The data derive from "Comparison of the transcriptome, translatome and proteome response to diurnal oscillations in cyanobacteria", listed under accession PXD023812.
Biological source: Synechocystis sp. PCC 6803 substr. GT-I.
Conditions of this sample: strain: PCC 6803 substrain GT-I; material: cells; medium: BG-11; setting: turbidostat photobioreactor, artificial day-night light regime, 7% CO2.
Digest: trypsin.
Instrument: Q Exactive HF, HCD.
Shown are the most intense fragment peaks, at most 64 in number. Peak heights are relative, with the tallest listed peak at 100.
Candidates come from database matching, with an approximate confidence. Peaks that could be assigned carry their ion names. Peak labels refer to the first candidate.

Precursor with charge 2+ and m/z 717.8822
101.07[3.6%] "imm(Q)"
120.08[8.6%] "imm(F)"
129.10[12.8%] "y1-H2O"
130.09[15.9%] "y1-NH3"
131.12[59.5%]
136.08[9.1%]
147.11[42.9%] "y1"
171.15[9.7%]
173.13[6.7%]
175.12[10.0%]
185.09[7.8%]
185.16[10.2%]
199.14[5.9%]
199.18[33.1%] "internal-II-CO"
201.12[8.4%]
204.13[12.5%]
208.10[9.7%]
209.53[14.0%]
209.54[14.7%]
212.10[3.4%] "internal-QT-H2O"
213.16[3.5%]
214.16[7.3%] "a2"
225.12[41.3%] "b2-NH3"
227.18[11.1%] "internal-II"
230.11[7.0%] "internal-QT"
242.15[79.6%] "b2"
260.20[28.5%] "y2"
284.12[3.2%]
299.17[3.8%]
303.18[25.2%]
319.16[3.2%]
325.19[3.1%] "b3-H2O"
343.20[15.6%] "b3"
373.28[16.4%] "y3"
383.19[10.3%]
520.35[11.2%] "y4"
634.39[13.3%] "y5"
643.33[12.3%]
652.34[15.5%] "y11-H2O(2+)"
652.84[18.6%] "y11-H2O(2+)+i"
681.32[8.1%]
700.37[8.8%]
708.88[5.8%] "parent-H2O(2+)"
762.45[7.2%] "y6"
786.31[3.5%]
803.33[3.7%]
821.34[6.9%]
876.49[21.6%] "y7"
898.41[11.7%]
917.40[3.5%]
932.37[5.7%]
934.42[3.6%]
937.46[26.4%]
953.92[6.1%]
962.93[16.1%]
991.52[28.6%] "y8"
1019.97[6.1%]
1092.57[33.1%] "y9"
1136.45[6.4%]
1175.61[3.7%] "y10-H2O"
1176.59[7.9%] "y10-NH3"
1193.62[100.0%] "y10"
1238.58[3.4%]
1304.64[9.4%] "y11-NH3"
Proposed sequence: IQTTDNQNFIIK - 99%
Mods: none
Formula: C63H103N17O21
Calculated monoisotopic mass: 1433.7514 Da
Share of listed intensity explained: 63%
Bond coverage: 10 of 11
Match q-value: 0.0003
From protein: Sll0283 protein (sll0283, Q55913)
Position in protein: 126-137
Organism: Synechocystis sp.
Neutral mass: 1433.750 Da
Order not shown by the fragments: I1-Q2